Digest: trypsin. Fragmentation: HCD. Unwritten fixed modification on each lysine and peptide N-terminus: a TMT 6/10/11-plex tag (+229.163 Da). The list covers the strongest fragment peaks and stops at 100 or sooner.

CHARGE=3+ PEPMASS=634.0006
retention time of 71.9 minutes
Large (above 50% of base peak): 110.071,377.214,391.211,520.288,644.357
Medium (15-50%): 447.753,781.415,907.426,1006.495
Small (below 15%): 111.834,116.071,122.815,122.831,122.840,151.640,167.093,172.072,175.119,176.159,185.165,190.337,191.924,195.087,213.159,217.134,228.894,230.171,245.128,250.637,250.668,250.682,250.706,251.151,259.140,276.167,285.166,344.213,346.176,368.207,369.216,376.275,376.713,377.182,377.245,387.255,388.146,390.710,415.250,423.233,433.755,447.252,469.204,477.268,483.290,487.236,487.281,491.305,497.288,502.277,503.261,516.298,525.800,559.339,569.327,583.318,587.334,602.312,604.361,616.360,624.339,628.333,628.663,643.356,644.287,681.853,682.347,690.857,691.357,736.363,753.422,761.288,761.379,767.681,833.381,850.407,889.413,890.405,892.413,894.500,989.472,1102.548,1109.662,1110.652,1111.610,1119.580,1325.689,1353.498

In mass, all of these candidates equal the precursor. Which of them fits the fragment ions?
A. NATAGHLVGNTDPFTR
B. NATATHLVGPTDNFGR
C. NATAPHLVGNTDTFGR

A, i.e. NATAGHLVGNTDPFTR. How many b and y ions does each candidate match? 21 for A, 5 for B and 5 for C.

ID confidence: very high, 99%
Peak labels: 175.119 [y1], 276.167 [y2], 423.233 [y3], 520.288 [y4], 736.363 [y6], 850.407 [y7], 907.426 [y8], 1006.495 [y9], 1119.580 [y10], 344.213 [b1], 415.250 [b2], 516.298 [b3], 587.334 [b4], 644.357 [b5], 781.415 [b6], 391.211 [b6 2+], 894.500 [b7], 447.753 [b7 2+], 497.288 [b8 2+], 525.800 [b9 2+], 690.857 [b12 2+], 259.140 [y2-NH3], 502.277 [y4-H2O], 503.261 [y4-NH3], 833.381 [y7-NH3], 889.413 [y8-H2O], 890.405 [y8-NH3], 989.472 [y9-NH3], 1102.548 [y10-NH3], 569.327 [b4-H2O], 624.339 [b11-H2O 2+], 681.853 [b12-H2O 2+], 682.347 [b12-NH3 2+], 387.255 [a2], 559.339 [a4], 616.360 [a5], 753.422 [a6], 167.093 [int GH-CO], 172.072 [int GN], 185.165 [int LV-CO], 195.087 [int GH], 213.159 [int LV], 217.134 [int PF-CO], 245.128 [int PF], 251.151 [int HL], 346.176 [int PFT], 388.146 [int GNTD], 110.071 [H immonium], 230.171 [tag ion], 691.357 [b12 2+ M+1]